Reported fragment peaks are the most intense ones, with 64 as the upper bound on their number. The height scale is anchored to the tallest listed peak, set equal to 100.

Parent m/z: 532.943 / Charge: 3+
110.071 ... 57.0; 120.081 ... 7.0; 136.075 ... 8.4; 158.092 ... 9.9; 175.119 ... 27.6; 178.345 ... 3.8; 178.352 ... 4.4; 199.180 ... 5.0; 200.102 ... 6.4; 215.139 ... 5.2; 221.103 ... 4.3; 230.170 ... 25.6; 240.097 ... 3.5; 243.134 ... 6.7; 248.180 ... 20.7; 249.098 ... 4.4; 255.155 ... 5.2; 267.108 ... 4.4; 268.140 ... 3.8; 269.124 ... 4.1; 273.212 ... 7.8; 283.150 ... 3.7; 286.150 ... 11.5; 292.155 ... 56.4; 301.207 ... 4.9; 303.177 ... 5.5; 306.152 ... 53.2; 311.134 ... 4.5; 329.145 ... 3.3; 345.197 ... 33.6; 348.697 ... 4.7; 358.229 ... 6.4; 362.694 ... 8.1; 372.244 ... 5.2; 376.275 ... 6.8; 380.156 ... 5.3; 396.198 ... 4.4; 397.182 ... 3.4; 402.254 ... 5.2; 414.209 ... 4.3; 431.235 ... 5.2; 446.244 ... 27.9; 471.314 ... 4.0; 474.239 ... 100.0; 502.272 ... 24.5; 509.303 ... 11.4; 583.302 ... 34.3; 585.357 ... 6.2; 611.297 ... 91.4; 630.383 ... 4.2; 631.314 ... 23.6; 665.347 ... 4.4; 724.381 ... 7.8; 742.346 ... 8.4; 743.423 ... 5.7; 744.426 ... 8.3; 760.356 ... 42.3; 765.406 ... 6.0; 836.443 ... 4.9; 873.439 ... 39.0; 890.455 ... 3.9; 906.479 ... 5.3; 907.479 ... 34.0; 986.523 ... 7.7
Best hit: [TMT6plex]-DEHLLEEAQQR
Match probability: 99%
Modifications: a TMT 6/10/11-plex tag on the N-terminus
Formula: C64[13C]4H110N19[15N]O24
Monoisotopic mass: 1595.8106 Da
Explained intensity: 71%
Bond coverage: 10 of 10
Protein match: Protein Shroom2 (SHROOM2, Q13796)
Position in protein: 1354-1364
Protein's organism: Homo sapiens
Observed mass: 1595.807 Da
Order not fixed by the main ion series: none
Matched peaks:
ion	m/z
immonium H	110.071
y1-NH3	158.092
y1	175.119
int(AQ)	200.102
int(LE-CO)	215.139
cleaved tag	230.170
int(LE)	243.134
int(EH-H2O)	249.098
int(EH)	267.108
y2-NH3	286.150
y2	303.177
b3++	306.152
int(EAQ-H2O)	311.134
int(EAQ)	329.145
b1	345.197
b4++	362.694
y3-NH3	414.209
y3	431.235
a2	446.244
b2	474.239
y4	502.272
a3	583.302
b3	611.297
y5	631.314
b4	724.381
y6-H2O	742.346
y6	760.356
y7	873.439
y8	986.523

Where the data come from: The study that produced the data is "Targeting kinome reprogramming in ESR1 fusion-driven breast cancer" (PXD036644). The study's record names Homo sapiens and Mus musculus. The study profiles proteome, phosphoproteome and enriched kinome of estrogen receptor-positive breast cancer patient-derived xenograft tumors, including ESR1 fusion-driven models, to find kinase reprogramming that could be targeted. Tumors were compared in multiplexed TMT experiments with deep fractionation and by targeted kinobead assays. Sample details: material: patient-derived xenograft tumor; clinical group: ER-positive breast cancer; fraction: 04. Protein digestion was performed with trypsin. Data were collected with HCD fragmentation on LTQ Orbitrap.